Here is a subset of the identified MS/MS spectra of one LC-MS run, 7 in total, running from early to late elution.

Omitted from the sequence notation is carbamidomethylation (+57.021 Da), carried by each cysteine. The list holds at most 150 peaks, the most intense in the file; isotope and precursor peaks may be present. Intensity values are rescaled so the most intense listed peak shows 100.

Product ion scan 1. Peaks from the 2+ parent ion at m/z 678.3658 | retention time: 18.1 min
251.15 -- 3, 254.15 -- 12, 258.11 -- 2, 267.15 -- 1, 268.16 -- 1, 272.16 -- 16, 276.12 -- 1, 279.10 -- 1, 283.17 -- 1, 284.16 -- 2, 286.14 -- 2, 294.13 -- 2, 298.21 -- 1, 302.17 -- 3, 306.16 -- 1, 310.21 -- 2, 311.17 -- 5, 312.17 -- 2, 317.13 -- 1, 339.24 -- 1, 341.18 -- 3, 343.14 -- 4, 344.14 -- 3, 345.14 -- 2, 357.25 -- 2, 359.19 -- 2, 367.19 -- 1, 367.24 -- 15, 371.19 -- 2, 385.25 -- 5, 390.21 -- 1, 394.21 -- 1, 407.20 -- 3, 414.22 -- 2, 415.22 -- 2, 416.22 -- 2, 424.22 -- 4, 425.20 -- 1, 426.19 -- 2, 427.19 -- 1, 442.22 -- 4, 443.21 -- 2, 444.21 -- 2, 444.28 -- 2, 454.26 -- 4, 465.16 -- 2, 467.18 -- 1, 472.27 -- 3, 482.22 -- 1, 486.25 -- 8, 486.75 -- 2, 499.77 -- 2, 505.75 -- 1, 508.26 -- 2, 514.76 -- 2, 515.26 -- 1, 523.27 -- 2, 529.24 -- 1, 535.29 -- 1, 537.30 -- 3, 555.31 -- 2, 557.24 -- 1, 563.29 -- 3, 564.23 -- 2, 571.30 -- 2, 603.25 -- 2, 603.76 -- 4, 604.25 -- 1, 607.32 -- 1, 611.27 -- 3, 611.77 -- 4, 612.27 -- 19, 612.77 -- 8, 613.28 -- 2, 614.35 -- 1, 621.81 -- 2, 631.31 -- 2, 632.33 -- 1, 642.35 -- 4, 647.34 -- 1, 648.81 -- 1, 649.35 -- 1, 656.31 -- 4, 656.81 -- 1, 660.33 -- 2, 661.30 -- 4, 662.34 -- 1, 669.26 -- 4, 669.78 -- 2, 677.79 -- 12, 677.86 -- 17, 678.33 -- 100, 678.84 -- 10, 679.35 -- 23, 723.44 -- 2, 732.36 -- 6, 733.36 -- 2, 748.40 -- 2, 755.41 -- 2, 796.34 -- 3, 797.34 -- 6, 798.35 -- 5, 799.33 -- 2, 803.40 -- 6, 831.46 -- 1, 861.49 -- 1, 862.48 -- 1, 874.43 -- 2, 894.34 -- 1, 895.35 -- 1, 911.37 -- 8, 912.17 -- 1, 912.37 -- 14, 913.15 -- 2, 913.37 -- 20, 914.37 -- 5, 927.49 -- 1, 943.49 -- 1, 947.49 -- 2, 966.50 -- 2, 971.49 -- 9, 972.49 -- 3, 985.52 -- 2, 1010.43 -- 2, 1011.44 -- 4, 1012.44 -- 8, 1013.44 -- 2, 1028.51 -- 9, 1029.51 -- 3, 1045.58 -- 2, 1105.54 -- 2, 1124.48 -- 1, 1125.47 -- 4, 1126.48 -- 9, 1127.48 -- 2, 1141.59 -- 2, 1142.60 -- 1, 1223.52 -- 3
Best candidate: LTLGPAATEQQAR (99%)
Molecular formula: C57H98N18O20
Bonds covered: 7 of 12
Organism: Myxococcus xanthus
Annotated peaks:
631.31,y5
732.36,y6
803.40,y7
874.43,y8
971.49,y9
486.25,y9^2
1028.51,y10
514.76,y10^2
1141.59,y11
571.30,y11^2
385.25,b4
505.75,y10-H2O^2
310.21,b3-H2O
367.24,b4-H2O
357.25,a4
515.26,y10^2 13C
733.36,y6 13C
972.49,y9 13C
1029.51,y10 13C
1142.60,y11 13C

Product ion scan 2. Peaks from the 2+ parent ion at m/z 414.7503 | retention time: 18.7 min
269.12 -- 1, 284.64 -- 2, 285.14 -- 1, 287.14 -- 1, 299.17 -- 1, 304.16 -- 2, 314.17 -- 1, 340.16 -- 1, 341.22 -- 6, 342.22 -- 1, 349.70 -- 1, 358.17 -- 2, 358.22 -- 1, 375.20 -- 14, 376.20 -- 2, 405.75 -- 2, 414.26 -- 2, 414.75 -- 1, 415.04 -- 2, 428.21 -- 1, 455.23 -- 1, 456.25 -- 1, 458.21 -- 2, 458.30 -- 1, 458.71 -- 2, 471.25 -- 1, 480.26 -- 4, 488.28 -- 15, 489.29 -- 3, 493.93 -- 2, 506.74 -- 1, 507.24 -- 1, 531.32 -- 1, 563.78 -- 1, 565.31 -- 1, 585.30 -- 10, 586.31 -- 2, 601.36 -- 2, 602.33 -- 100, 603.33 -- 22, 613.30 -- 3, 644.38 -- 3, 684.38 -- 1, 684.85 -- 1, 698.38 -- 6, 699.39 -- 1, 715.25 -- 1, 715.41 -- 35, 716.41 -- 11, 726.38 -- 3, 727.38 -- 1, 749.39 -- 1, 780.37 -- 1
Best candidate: ILNLAER (99%)
Molecular formula: C36H65N11O11
Bonds covered: 5 of 6
Organism: Myxococcus xanthus
Annotated peaks:
304.16,y2
375.20,y3
488.28,y4
602.33,y5
715.41,y6
341.22,b3
287.14,y2-NH3
358.17,y3-NH3
471.25,y4-NH3
585.30,y5-NH3
698.38,y6-NH3
349.70,y6-NH3^2
405.75,precursor-H2O^2
414.75,precursor^2
299.17,int(NLA)
314.17,int(LAE)
428.21,int(NLAE)
376.20,y3 13C
489.29,y4 13C
586.31,y5-NH3 13C
603.33,y5 13C
699.39,y6-NH3 13C
716.41,y6 13C

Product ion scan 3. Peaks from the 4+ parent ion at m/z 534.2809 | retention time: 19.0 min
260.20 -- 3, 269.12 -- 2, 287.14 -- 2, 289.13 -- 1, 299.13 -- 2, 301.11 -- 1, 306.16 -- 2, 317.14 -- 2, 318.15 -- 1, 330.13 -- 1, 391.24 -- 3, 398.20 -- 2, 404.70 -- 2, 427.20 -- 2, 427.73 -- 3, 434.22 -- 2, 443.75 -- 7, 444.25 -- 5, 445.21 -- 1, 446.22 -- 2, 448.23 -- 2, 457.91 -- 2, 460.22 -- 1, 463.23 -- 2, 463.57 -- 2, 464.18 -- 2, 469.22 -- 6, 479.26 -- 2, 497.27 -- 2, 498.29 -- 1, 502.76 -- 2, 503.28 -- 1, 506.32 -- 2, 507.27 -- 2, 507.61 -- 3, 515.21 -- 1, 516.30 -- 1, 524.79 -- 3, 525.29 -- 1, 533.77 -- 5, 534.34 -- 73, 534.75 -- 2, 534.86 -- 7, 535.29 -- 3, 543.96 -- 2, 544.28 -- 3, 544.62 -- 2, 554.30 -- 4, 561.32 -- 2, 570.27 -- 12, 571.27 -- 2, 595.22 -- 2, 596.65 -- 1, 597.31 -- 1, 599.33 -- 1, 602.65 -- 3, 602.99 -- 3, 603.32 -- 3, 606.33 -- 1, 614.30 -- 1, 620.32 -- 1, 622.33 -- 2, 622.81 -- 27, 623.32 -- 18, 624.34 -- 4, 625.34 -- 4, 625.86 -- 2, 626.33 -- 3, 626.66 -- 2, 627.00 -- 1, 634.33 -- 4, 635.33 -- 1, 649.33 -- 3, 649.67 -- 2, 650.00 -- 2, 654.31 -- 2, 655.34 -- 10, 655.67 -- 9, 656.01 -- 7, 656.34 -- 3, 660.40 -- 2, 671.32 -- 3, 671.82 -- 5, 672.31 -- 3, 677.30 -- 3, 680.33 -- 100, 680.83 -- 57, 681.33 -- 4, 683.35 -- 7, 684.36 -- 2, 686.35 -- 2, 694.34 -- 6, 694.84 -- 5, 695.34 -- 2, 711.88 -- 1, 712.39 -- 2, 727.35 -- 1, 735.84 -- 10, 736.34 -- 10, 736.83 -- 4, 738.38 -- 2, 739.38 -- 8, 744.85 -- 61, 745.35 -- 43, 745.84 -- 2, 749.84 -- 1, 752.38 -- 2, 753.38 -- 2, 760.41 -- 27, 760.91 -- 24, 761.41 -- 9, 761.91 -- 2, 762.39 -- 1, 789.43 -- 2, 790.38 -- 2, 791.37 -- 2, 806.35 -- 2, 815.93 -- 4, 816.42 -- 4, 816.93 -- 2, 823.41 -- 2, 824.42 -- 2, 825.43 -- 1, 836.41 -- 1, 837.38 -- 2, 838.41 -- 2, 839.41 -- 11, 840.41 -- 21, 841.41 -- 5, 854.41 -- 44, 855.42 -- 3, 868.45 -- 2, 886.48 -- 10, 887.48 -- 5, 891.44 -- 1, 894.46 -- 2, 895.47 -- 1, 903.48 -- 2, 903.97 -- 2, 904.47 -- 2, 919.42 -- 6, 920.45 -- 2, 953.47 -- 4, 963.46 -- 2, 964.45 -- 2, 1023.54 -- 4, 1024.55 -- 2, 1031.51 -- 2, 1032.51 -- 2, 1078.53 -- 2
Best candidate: AVSAGTQPGDKVHPEVLAAMR (99%)
Molecular formula: C91H152N28O29S
Bonds covered: 13 of 20
Organism: Myxococcus xanthus
Annotated peaks:
306.16,y2
448.23,y4
561.32,y5
660.40,y6
789.43,y7
886.48,y8
443.75,y8^2
1023.54,y9
625.86,y11^2
711.88,y13^2
760.41,y14^2
507.27,y14^3
824.42,y15^2
903.48,y17^2
602.65,y17^3
655.34,y19^3
289.13,y2-NH3
544.28,y5-NH3
815.93,y15-NH3^2
894.46,y17-H2O^2
597.31,b7-H2O
694.34,b8-H2O
444.25,y8^2 13C
507.61,y14^3 13C
602.99,y17^3 13C
603.32,y17^3 13C2
655.67,y19^3 13C
656.01,y19^3 13C2
656.34,y19^3 13C3
695.34,b8-H2O 13C
712.39,y13^2 13C
760.91,y14^2 13C
761.41,y14^2 13C2
761.91,y14^2 13C3
816.42,y15-NH3^2 13C
816.93,y15-NH3^2 13C2
887.48,y8 13C
903.97,y17^2 13C
1024.55,y9 13C
Looks chimeric with: DVDNAYMIK, 2+, precursor 534.76. Ions: y2 260.20, b3 330.13, y3 391.24, b5 515.21, y4 554.30, y5 625.34, y6 739.38, y7 854.41, y8 953.47

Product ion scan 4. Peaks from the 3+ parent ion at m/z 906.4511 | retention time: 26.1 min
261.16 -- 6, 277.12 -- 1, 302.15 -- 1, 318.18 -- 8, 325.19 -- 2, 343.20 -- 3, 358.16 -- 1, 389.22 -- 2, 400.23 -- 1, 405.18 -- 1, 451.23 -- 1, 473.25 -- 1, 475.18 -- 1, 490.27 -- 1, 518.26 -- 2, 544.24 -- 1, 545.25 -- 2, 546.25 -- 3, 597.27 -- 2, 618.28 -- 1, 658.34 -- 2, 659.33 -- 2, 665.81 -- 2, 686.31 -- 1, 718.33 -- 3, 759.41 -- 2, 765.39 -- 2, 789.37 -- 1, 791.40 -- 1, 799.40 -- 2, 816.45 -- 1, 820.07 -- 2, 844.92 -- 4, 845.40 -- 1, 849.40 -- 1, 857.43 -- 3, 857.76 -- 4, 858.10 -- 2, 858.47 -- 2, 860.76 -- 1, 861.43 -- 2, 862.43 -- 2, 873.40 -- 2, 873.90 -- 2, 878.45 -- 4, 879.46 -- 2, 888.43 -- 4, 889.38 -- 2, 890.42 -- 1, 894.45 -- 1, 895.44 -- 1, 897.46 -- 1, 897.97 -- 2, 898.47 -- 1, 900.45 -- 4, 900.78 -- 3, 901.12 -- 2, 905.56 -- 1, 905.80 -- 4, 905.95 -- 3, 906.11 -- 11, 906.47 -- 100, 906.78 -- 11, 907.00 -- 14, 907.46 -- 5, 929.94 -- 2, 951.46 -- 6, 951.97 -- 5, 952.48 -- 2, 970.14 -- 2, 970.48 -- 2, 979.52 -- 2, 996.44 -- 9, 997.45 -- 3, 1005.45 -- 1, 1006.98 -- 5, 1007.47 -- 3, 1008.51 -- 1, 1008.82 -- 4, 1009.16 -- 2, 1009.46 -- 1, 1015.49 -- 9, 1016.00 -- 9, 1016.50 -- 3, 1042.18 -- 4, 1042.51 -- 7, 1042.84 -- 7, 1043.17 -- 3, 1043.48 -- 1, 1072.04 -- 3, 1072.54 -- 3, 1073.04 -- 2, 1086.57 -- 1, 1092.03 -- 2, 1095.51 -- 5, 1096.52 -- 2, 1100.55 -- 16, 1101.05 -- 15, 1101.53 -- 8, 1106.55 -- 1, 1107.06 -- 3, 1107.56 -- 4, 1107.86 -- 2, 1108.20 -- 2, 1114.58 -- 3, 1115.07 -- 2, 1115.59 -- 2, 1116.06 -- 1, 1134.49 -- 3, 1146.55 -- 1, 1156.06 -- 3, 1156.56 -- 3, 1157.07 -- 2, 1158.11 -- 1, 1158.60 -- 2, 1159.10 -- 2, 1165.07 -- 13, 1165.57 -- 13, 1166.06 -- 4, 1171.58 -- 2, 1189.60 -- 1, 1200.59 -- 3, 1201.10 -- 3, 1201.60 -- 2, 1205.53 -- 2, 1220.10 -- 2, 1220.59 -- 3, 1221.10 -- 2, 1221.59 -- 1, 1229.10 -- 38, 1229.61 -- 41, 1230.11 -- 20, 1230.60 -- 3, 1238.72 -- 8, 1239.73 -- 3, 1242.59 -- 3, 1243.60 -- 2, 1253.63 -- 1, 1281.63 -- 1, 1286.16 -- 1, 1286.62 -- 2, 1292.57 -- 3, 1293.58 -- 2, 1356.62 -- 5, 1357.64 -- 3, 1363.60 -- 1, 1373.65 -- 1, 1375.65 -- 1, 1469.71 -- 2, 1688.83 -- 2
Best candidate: FIGAEGIQNVTTLSDYKDREFGEK (99%)
Molecular formula: C120H185N31O41
Bonds covered: 15 of 23
Organism: Myxococcus xanthus
Annotated peaks:
765.39,y6
1008.51,y8
1171.58,y9
1286.62,y10
1373.65,y11
1688.83,y14
844.92,y14^2
894.45,y15^2
951.46,y16^2
1015.49,y17^2
1072.04,y18^2
1100.55,y19^2
1165.07,y20^2
1200.59,y21^2
1229.10,y22^2
857.43,y23^3
261.16,b2
318.18,b3
389.22,b4
518.26,b5
1356.62,y11-NH3
1469.71,y12-NH3
1006.98,y17-NH3^2
1092.03,y19-NH3^2
1156.06,y20-H2O^2
1220.10,y22-H2O^2
799.40,b8-NH3
490.27,a5
900.45,precursor-H2O^3
277.12,int(EF)
857.76,y23^3 13C
858.10,y23^3 13C2
900.78,precursor-H2O^3 13C
901.12,precursor-H2O^3 13C2
951.97,y16^2 13C
952.48,y16^2 13C2
1016.00,y17^2 13C
1016.50,y17^2 13C2
1072.54,y18^2 13C
1073.04,y18^2 13C2
1156.56,y20-H2O^2 13C
1157.07,y20-H2O^2 13C2
1165.57,y20^2 13C
1166.06,y20^2 13C2
1201.10,y21^2 13C
1201.60,y21^2 13C2
1229.61,y22^2 13C
1230.11,y22^2 13C2
1230.60,y22^2 13C3

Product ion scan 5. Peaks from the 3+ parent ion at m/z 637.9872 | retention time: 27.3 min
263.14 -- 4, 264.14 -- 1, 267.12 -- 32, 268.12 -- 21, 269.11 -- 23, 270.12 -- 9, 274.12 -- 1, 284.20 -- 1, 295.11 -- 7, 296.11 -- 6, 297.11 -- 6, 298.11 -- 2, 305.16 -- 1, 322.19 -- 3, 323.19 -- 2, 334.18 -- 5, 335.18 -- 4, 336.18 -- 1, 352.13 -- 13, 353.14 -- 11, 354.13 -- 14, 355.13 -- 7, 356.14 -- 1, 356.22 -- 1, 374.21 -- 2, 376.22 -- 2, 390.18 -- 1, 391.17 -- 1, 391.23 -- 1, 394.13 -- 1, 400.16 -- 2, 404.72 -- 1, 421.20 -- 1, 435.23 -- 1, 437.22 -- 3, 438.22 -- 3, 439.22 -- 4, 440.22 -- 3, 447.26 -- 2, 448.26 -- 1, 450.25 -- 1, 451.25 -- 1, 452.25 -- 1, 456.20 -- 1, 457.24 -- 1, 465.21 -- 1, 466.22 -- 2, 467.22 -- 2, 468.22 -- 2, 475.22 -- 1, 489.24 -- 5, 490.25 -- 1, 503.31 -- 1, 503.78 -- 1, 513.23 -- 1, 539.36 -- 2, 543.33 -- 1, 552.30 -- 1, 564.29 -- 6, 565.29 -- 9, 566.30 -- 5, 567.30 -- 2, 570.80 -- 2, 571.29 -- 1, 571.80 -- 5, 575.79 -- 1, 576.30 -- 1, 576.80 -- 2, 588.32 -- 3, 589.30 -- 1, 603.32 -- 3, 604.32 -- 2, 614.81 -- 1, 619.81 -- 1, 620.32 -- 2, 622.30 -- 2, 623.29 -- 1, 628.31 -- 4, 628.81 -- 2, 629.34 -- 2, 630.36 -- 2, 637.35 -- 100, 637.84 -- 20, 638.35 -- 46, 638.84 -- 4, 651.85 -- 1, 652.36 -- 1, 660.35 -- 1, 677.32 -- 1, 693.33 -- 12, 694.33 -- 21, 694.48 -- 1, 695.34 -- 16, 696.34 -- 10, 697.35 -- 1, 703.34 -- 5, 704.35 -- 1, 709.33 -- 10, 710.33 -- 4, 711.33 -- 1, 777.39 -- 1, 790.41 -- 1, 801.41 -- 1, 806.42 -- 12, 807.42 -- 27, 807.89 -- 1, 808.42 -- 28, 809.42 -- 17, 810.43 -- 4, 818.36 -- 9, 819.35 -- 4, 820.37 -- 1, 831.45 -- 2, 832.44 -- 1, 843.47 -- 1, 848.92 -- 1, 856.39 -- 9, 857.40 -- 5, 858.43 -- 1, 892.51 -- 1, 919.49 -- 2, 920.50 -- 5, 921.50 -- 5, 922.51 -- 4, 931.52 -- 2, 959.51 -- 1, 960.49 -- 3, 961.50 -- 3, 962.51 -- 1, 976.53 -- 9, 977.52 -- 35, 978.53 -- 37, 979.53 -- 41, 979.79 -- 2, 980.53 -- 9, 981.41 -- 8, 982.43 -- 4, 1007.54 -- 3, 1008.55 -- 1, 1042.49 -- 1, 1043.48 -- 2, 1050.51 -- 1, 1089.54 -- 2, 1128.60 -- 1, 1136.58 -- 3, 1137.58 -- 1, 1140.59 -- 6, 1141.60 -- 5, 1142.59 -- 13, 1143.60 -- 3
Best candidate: YVIVATGNIYDDVDQAR (90%)
Molecular formula: C84H130N22O29
Bonds covered: 8 of 16
Organism: Myxococcus xanthus
Annotated peaks:
374.21,y3
489.24,y4
588.32,y5
703.34,y6
818.36,y7
981.41,y8
263.14,b2
376.22,b3
931.52,b9
571.29,y5-NH3
801.41,b8-NH3
264.14,b2 13C
490.25,y4 13C
819.35,y7 13C
Looks chimeric with: SGSWFSFNGER, 2+, precursor 637.28. Ions: y4 475.22, y5 622.30, y6 709.33, y7 856.39

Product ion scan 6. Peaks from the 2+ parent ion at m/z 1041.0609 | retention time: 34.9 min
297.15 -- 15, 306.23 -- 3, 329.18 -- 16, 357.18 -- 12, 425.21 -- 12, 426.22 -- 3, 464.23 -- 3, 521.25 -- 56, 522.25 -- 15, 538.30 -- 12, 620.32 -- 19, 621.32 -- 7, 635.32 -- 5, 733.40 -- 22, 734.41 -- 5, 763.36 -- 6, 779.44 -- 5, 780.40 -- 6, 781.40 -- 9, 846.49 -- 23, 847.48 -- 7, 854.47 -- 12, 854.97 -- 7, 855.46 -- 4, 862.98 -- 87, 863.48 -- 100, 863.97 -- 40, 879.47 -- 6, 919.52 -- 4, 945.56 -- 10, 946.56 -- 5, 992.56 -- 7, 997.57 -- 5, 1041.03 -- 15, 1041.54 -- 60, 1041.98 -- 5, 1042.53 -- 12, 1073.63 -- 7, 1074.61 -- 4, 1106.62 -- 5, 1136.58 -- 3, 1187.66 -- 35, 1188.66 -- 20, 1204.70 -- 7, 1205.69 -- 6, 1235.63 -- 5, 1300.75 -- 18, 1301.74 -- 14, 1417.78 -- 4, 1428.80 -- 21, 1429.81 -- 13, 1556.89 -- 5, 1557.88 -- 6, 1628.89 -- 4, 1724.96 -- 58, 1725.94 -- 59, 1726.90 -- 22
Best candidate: DAGIPAQQINQVLLVGGMTR (99%)
Molecular formula: C89H153N27O28S
Bonds covered: 12 of 19
Organism: Myxococcus xanthus
Annotated peaks:
464.23,y4
521.25,y5
620.32,y6
733.40,y7
846.49,y8
945.56,y9
1073.63,y10
1187.66,y11
1300.75,y12
1428.80,y13
1724.96,y16
862.98,y16^2
919.52,y17^2
357.18,b4
781.40,b8
1136.58,b11
1235.63,b12
854.47,y16-NH3^2
635.32,b7-H2O
763.36,b8-H2O
329.18,a4
297.15,int(PAQ)
425.21,int(PAQQ)
538.30,int(PAQQI)
426.22,int(PAQQ) 13C
522.25,y5 13C
621.32,y6 13C
734.41,y7 13C
854.97,y16-NH3^2 13C
863.48,y16^2 13C
863.97,y16^2 13C2
946.56,y9 13C
1188.66,y11 13C
1301.74,y12 13C
1429.81,y13 13C

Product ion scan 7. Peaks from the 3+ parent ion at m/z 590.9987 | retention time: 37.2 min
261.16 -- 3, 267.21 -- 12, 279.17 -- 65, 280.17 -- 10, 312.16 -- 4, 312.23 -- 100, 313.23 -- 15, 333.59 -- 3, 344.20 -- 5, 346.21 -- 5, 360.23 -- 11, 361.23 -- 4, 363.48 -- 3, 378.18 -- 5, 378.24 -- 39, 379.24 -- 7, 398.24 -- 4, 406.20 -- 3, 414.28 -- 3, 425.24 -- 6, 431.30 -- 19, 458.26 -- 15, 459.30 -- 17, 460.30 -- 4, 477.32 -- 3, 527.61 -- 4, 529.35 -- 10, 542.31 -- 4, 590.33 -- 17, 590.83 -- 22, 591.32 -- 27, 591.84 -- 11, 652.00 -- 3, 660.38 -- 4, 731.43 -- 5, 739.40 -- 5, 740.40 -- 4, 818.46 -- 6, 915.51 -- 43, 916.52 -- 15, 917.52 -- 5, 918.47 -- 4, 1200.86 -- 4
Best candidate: EVTLVNTVPSAMGALLR (90%)
Molecular formula: C77H135N21O24S
Bonds covered: 5 of 16
Organism: Myxococcus xanthus
Annotated peaks:
529.35,y5
660.38,y6
731.43,y7
818.46,y8
915.51,y9
458.26,y9^2
312.16,b3-H2O
425.24,b4-H2O
739.40,b7-H2O
740.40,b7-H2O 13C

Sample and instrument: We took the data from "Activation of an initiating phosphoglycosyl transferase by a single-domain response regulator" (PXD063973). The sample was taken from Myxococcus xanthus DK 1622. Conditions of this sample: strain: DK1622 background; material: cells. For digestion, trypsin was used. The measurements used Orbitrap Exploris 480 as the mass spectrometer and HCD for fragmentation.